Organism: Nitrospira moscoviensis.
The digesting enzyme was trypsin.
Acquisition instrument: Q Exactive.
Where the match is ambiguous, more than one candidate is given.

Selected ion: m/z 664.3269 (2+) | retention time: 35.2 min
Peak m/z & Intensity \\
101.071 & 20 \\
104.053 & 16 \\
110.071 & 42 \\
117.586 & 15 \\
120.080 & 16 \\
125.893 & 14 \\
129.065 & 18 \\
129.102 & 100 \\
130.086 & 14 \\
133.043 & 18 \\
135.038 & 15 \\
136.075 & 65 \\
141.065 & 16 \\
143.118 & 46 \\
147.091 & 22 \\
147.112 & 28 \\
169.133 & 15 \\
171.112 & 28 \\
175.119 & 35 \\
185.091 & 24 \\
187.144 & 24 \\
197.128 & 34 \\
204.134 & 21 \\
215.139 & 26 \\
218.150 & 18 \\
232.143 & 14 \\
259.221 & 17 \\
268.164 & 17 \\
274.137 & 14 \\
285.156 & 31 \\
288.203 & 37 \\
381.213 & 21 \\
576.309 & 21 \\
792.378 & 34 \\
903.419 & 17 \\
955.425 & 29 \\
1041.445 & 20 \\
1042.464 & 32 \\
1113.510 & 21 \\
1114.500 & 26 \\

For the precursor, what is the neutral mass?
1326.639 Da, i.e. (m/z − 1.00728) × 2.

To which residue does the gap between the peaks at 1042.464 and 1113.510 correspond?
Between the peaks lies a gap of 71.046, matching alanine (A), for which the residue mass is 71.037.

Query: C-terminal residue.
Arginine (R)

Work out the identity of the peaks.
136.075 [immonium Y]; 175.119 [y1+]; 197.128 [b2-H2O+]; 792.378 [y8+]; 1042.464 [y10+]; 215.139 [b2+]; 187.144 [a2+]; 1113.510 [y11+]; 576.309 [y6+]; 268.164 [b3-H2O+]; 232.143 [y2+]

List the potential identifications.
{"LTASYESGSLSGR": "99%"}

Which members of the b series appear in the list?
b2.

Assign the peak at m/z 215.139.
The peak at m/z 215.139 comes from b2+, that is, the first 2 residues (LT), charge 1+.

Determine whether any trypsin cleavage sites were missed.
Zero missed sites.